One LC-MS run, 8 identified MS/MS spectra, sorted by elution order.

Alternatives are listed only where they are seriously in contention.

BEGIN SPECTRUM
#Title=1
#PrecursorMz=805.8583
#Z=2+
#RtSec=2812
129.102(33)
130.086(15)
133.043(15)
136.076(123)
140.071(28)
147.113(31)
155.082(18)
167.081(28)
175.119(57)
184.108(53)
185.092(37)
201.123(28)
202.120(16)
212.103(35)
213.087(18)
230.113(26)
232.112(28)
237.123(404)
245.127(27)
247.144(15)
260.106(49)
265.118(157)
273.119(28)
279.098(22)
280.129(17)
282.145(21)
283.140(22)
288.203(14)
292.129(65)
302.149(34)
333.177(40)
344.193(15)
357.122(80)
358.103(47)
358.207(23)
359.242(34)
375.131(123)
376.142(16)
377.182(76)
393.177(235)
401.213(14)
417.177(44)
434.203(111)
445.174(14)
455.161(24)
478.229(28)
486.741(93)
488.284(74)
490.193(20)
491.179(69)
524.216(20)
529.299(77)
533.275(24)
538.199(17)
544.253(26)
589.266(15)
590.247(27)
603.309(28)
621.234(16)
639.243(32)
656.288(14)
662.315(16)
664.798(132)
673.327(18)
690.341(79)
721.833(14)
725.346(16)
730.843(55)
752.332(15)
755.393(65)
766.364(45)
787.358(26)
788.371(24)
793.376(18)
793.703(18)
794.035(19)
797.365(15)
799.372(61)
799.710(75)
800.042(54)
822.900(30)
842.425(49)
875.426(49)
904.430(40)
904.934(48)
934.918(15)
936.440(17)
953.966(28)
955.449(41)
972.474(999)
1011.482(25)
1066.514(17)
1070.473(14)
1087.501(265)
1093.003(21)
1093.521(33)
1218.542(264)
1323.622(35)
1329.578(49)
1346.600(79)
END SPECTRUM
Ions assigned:
175.12: y1 +R
288.20: y2 +L
359.24: y3 +A
488.28: y4 +E
603.31: y5 +D
690.34: y6 +S
875.43: y8 +AN
972.47: y9 +P
486.74: y9^2
1087.50: y10 +D
544.25: y10^2
1218.54: y11 +M
1346.60: y12 +Q
265.12: b2 +TY
393.18: b3 +Q
524.22: b4 +M
639.24: b5 +D
787.36: y7-NH3
955.45: y9-NH3
478.23: y9-NH3^2
1070.47: y10-NH3
1329.58: y12-NH3
664.80: y12-H2O^2
621.23: b5-H2O
237.12: a2
185.09: DP-CO internal
213.09: DP internal
232.11: QM-CO internal
260.11: QM internal
273.12: ANS internal
283.14: PAN internal
292.13: YQ internal
375.13: QMD internal
538.20: YQMD internal
136.08: Y immonium
Best hit: TYQMDPANSDEALR (confidence 99%)
Mods: none; Calculated mass: 1609.7042 Da; Cleavages seen: 11 of 13; Measured neutral mass: 1609.702 Da; Order taken from the database: T1-Y2, A7-N8

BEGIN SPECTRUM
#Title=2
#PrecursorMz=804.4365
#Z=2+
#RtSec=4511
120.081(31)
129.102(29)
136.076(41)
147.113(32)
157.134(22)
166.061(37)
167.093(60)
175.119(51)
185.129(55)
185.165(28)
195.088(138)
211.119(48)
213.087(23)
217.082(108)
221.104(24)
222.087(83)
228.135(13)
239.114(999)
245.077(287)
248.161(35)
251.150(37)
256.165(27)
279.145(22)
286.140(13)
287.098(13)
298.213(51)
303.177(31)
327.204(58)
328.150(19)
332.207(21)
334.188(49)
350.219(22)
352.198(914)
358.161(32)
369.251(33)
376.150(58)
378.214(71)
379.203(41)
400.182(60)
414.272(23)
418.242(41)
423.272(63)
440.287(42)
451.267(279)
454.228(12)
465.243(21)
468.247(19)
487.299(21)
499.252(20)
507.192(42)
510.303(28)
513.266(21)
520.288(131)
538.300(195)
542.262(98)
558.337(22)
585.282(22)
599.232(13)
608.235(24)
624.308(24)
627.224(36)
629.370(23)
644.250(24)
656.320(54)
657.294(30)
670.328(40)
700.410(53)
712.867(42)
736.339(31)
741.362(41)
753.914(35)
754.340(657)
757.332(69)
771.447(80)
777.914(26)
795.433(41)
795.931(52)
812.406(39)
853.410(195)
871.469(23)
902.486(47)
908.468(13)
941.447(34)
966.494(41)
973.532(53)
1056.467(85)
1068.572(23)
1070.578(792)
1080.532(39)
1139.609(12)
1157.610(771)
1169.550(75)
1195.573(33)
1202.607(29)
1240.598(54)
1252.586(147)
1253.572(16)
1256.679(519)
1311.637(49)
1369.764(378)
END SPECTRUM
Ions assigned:
175.12: y1 +R
303.18: y3 +AG
487.30: y5 +AI
558.34: y6 +A
629.37: y7 +A
700.41: y8 +A
771.45: y9 +A
902.49: y10 +M
973.53: y11 +A
1070.58: y12 +P
1157.61: y13 +S
1256.68: y14 +V
1369.76: y15 +L
753.91: y16^2 +H
239.11: b2 +TH
352.20: b3 +L
451.27: b4 +V
538.30: b5 +S
908.47: b9
1139.61: y13-H2O
221.10: b2-H2O
334.19: b3-H2O
520.29: b5-H2O
211.12: a2
423.27: a4
510.30: a5
795.43: precursor-H2O^2
795.93: precursor-NH3^2
157.13: AI-CO internal
185.13: AI internal
251.15: HL internal
256.17: AAI internal
327.20: AAAI internal
350.22: HLV internal
Best hit: THLVSPAMAAAAAIAGR (confidence 99%)
Mods: none; Calculated mass: 1606.8613 Da; Cleavages seen: 14 of 16; Measured neutral mass: 1606.858 Da; Order taken from the database: A13-I14, A15-G16
Likely co-fragmented peptide: DEIGDNLVPDYMTK (2+, m/z 805.37): y1 147.11, b2 245.08, y2 248.16, b3 358.16, y3 379.20, y4 542.26, b6 644.25, y5 657.29, y6 754.34, b7 757.33, y7 853.41, y8 966.49, y9 1080.53, y10 1195.57, y11 1252.59

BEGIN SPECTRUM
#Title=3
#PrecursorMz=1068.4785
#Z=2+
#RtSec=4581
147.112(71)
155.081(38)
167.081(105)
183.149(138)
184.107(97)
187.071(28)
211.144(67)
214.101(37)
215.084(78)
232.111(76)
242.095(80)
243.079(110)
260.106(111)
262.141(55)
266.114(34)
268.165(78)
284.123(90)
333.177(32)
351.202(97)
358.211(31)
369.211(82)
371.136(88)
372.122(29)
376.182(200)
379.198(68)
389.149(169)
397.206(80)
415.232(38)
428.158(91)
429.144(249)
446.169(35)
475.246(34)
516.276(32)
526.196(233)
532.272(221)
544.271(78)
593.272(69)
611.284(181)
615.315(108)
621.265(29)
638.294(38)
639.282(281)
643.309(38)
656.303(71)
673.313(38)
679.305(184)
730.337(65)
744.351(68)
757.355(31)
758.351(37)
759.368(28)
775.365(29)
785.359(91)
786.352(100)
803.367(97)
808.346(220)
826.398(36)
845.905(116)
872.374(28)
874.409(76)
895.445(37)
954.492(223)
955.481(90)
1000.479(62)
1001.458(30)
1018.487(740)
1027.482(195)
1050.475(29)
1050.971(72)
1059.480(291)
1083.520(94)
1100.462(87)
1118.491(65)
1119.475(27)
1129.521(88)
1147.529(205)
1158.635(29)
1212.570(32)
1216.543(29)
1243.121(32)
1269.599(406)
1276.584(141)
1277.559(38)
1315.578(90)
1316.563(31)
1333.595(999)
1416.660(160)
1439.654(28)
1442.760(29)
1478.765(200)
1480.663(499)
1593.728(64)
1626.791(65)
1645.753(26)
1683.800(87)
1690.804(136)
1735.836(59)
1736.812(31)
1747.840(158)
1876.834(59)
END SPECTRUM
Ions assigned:
147.11: y1 +K
262.14: y2 +D
376.18: y3 +N
475.25: y4 +V
532.27: y5 +G
679.31: y6 +M(ox)
808.35: y7 +E
1018.49: y9 +PI
1147.53: y10 +E
1276.58: y11 +E
1333.60: y12 +G
1480.66: y13 +F
1593.73: y14 +L
1690.80: y15 +P
845.91: y15^2
1747.84: y16 +G
874.41: y16^2
1876.83: y17 +E
260.11: b2 +QM
389.15: b3 +E
446.17: b4 +G
656.30: b6 +PL
803.37: b7 +F
1118.49: b10 +GEE
744.35: y7-CH4SO
954.49: y9-CH4SO
1000.48: y9-H2O
1001.46: y9-NH3
1129.52: y10-H2O
1212.57: y11-CH4SO
1269.60: y12-CH4SO
1315.58: y12-H2O
1316.56: y12-NH3
1416.66: y13-CH4SO
1626.79: y15-CH4SO
242.10: b2-H2O
243.08: b2-NH3
371.14: b3-H2O
372.12: b3-NH3
428.16: b4-H2O
429.14: b4-NH3
526.20: b5-NH3
638.29: b6-H2O
639.28: b6-NH3
785.36: b7-H2O
786.35: b7-NH3
1100.46: b10-H2O
1439.65: b13-H2O
232.11: a2
1059.48: precursor-H2O^2
155.08: GP internal
183.15: PL-CO internal
187.07: EG internal
211.14: PL internal
266.11: EGP-H2O internal
268.17: GPL internal
284.12: EGP internal
358.21: PLF internal
397.21: EGPL internal
415.23: GPLF internal
643.31: PIEM(ox)GV internal
673.31: PLFGEE internal
Best hit: QMEGPLFGEEPIEM(ox)GVNDK (confidence 99%)
Mods: oxidation on M14; Calculated mass: 2134.9551 Da; Cleavages seen: 16 of 18; Measured neutral mass: 2134.942 Da; Order taken from the database: Q1-M2, P11-I12

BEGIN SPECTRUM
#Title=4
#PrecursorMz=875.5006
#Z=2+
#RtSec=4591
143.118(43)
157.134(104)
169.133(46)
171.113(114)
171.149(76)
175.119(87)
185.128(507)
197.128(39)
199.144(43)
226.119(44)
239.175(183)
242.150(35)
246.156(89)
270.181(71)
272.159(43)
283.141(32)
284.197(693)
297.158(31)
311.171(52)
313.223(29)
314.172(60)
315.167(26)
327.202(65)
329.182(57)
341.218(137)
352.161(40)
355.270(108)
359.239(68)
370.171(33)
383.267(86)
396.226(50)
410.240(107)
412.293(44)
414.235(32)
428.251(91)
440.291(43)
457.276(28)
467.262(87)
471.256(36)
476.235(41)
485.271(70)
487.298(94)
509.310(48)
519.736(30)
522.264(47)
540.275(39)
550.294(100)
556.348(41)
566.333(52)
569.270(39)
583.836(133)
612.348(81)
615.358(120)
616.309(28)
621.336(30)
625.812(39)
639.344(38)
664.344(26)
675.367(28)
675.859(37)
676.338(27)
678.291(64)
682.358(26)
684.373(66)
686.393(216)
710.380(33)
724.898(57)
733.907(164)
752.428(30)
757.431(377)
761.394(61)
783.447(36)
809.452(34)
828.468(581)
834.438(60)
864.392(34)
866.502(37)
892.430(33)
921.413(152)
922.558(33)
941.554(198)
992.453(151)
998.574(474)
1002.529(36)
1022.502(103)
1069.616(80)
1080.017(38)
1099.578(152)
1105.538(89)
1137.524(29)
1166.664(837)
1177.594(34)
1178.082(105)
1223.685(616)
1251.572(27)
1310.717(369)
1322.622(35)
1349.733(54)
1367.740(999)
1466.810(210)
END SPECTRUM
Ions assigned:
175.12: y1 +R
246.16: y2 +A
359.24: y3 +L
487.30: y4 +Q
615.36: y5 +Q
686.39: y6 +A
757.43: y7 +A
828.47: y8 +A
941.55: y9 +L
998.57: y10 +G
1069.62: y11 +A
1166.66: y12 +P
583.84: y12^2
1223.69: y13 +G
612.35: y13^2
1310.72: y14 +S
1367.74: y15 +G
684.37: y15^2
1466.81: y16 +V
733.91: y16^2
783.45: y17^2 +V
185.13: b2 +IA
284.20: b3 +V
383.27: b4 +V
440.29: b5 +G
752.43: b9
809.45: b10 +G
1349.73: y15-H2O
675.37: y15-H2O^2
675.86: y15-NH3^2
724.90: y16-H2O^2
509.31: b6-H2O
566.33: b7-H2O
157.13: a2
355.27: a4
412.29: a5
866.50: precursor-H2O^2
171.15: VV-CO internal
199.14: VV internal
226.12: GPA internal
242.15: QL internal
270.18: AVV internal
283.14: GPAG internal
327.20: AVVG internal
410.24: PAGLA internal
Best hit: IAVVGSGPAGLAAAQQLAR (confidence 99%)
Mods: none; Calculated mass: 1748.9897 Da; Cleavages seen: 17 of 18; Measured neutral mass: 1748.987 Da; Order taken from the database: I1-A2
Likely co-fragmented peptide: VATPVNWRPGDDVIIAGSVSDEEAK (3+, m/z 875.77): b2 171.11, b3 272.16, y4 476.24, y6 678.29, y8 864.39, y9 921.41, y10 992.45, y11 1105.54

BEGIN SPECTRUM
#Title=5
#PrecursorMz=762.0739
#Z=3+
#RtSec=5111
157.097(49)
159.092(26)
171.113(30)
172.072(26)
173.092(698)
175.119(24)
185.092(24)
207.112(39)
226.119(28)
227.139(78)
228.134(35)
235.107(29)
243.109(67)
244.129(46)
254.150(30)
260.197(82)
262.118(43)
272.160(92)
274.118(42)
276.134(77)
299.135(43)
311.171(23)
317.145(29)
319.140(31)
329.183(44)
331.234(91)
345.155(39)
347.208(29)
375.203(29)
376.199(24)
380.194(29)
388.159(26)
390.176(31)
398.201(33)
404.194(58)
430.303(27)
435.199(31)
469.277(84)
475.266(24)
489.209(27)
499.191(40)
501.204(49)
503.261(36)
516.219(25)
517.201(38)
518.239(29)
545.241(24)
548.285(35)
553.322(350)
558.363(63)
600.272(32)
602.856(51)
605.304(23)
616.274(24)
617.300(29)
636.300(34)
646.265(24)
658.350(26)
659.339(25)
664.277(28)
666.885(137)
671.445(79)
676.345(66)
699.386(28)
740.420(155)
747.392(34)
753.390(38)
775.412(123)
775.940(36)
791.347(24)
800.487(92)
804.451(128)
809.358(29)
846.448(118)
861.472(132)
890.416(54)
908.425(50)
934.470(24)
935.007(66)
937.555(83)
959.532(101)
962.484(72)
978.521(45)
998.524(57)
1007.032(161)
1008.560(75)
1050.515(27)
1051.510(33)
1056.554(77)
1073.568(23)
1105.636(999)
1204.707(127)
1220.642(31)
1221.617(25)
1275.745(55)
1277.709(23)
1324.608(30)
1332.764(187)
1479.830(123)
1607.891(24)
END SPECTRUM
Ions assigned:
260.20: y2 +IK
331.23: y3 +A
430.30: y4 +V
558.36: y6 +GA
671.45: y7 +L
800.49: y8 +E
937.56: y9 +H
469.28: y9^2
1105.64: y11 +PA
553.32: y11^2
1204.71: y12 +V
602.86: y12^2
1275.75: y13 +A
1332.76: y14 +G
666.89: y14^2
1479.83: y15 +F
740.42: y15^2
775.94: y16^2 +A
1607.89: y17 +G
804.45: y17^2
861.47: y18^2 +N
935.01: y19^2 +F
978.52: y20^2 +S
1007.03: y21^2 +G
173.09: b2 +TA
272.16: b3 +V
329.18: b4 +G
998.52: y21-NH3^2
254.15: b3-H2O
311.17: b4-H2O
398.20: b5-H2O
157.10: VG internal
171.11: AV internal
172.07: NG internal
207.11: SF-CO internal
226.12: VGS-H2O internal
228.13: AVG internal
235.11: SF internal
243.11: NGA internal
244.13: VGS internal
262.12: FN internal
276.13: GAF internal
319.14: FNG internal
375.20: FGAV internal
380.19: HEL internal
390.18: FNGA internal
435.20: PAHE internal
548.29: PAHEL internal
605.30: PAHELG internal
Best hit: TAVGSFNGAFGAVPAHELGAVAIK (confidence 99%)
Mods: none; Calculated mass: 2283.2012 Da; Cleavages seen: 19 of 23; Measured neutral mass: 2283.200 Da; Order taken from the database: T1-A2, P14-A15, G19-A20, I23-K24

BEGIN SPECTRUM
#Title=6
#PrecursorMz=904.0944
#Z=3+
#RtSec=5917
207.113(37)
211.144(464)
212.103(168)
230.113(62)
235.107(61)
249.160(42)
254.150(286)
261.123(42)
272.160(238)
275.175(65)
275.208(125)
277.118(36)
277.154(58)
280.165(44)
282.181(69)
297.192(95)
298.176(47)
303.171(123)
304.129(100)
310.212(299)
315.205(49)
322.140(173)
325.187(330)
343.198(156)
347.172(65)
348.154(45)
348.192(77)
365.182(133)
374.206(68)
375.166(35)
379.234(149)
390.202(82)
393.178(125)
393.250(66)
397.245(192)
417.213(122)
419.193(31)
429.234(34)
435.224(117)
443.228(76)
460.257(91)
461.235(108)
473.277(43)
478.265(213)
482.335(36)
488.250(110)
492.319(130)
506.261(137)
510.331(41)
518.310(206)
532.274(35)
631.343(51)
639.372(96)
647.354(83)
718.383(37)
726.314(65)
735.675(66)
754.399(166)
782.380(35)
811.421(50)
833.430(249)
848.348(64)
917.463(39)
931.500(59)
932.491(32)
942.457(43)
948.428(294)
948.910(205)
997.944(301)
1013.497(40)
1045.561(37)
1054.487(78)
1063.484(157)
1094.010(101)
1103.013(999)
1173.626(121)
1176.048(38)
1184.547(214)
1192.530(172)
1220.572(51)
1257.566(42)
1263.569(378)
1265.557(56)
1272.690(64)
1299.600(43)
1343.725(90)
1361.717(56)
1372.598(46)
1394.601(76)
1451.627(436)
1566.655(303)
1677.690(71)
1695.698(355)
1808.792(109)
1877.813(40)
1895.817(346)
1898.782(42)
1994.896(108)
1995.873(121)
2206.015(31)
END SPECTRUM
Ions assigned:
275.21: y2 +KK
518.31: y4 +GW
647.35: y5 +E
833.43: y6 +W
1063.48: y8 +DD
1192.53: y9 +E
1263.57: y10 +A
1394.60: y11 +M
1451.63: y12 +G
726.31: y12^2
1566.66: y13 +D
1695.70: y14 +E
848.35: y14^2
1808.79: y15 +I
1895.82: y16 +S
1994.90: y17 +V
997.94: y17^2
1054.49: y18^2 +I
1103.01: y19^2 +P
1184.55: y20^2 +Y
272.16: b3 +LAS
343.20: b4 +A
506.26: b5 +Y
1677.69: y14-H2O
1094.01: y19-H2O^2
254.15: b3-H2O
325.19: b4-H2O
488.25: b5-H2O
315.21: a4
478.27: a5
207.11: AY-CO internal
211.14: PI internal
212.10: ASA-H2O internal
230.11: ASA internal
235.11: AY internal
261.12: YP internal
304.13: SAY-H2O internal
310.21: PIV internal
322.14: SAY internal
374.21: YPI internal
393.18: ASAY internal
397.25: PIVS internal
419.19: SAYP internal
429.23: VSIE internal
473.28: YPIV internal
510.33: PIVSI internal
639.37: PIVSIE internal
Best hit: LASAYPIVSIEDGMAEDDWEGWKK (confidence 99%)
Mods: none; Calculated mass: 2709.2632 Da; Cleavages seen: 18 of 23; Measured neutral mass: 2709.261 Da; Order taken from the database: L1-S3, G21-W22

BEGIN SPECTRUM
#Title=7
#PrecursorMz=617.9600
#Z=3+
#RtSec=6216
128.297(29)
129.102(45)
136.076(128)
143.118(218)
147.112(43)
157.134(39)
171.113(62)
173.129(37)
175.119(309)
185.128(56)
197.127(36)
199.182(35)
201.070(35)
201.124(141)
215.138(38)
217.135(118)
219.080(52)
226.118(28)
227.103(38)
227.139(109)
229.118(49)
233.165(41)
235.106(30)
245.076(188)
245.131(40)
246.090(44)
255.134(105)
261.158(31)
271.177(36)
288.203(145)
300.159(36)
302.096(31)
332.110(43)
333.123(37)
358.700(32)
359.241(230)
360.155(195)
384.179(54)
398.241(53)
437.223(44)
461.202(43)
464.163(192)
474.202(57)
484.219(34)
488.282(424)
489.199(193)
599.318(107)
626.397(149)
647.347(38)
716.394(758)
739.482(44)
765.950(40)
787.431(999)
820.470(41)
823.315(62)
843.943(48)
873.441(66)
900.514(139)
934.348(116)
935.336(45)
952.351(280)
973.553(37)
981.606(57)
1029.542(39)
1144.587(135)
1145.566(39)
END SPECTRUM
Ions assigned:
175.12: y1 +R
288.20: y2 +L
359.24: y3 +A
488.28: y4 +E
716.39: y6 +VE
358.70: y6^2
787.43: y7 +A
900.51: y8 +I
1144.59: y10 +DE
219.08: b2 +MS
464.16: b4 +MN
823.32: b7 +PFD
952.35: b8 +E
271.18: y2-NH3
599.32: y5-H2O
300.16: y5-H2O^2
201.07: b2-H2O
332.11: b3-H2O
934.35: b8-H2O
935.34: b8-NH3
143.12: AV-CO internal
157.13: IA-CO internal
171.11: AV internal
185.13: IA internal
201.12: VE-CO internal
229.12: VE internal
245.08: DE internal
246.09: MN internal
333.12: SMN internal
360.16: PFD internal
489.20: PFDE internal
Best hit: MSMNPFDEIAVEEALR (confidence 99%)
Mods: none; Calculated mass: 1850.8543 Da; Cleavages seen: 11 of 15; Measured neutral mass: 1850.858 Da; Order taken from the database: M1-S2, M3-N4, P5-F6, V11-E12

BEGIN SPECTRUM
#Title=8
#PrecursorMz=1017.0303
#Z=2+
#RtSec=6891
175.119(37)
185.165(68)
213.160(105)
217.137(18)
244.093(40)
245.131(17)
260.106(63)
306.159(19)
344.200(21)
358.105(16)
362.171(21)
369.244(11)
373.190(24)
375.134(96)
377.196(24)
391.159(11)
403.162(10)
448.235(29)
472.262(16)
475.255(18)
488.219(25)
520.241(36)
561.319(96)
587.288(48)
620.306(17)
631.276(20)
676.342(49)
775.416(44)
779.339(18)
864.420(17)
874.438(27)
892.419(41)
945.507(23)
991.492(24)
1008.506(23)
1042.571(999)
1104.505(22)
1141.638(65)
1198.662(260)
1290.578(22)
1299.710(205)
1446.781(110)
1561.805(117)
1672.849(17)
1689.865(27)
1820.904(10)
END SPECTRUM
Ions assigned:
175.12: y1 +R
306.16: y2 +M
377.20: y3 +A
448.24: y4 +A
561.32: y5 +L
676.34: y6 +D
775.42: y7 +V
1042.57: y10 +PAV
1141.64: y11 +V
1198.66: y12 +G
1299.71: y13 +T
1446.78: y14 +F
1561.81: y15 +D
1689.87: y16 +Q
1820.90: y17 +M
213.16: b2 +VL
344.20: b3 +M
472.26: b4 +Q
587.29: b5 +D
892.42: b8 +FTG
991.49: b9 +V
1672.85: y16-NH3
185.17: a2
217.14: LM-CO internal
244.09: QD internal
245.13: LM internal
260.11: MQ internal
373.19: LMQ internal
375.13: MQD internal
391.16: QDF internal
488.22: LMQD internal
Best hit: VLMQDFTGVPAVVDLAAMR (confidence 99%)
Mods: none; Calculated mass: 2032.0486 Da; Cleavages seen: 15 of 18; Measured neutral mass: 2032.046 Da; Order taken from the database: V1-L2, P10-V12

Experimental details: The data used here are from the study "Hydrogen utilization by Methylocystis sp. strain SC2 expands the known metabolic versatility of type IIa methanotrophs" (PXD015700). Sample from Methylocystis hydrogenophila. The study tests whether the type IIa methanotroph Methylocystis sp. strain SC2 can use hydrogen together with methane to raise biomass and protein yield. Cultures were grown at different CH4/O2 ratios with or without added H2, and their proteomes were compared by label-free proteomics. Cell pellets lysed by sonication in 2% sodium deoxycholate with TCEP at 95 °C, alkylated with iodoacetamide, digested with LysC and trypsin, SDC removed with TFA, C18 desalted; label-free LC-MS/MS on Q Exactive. Sample details: strain: SC2; material: cells. Peptides were generated by digestion with trypsin. The instrument used was Q Exactive.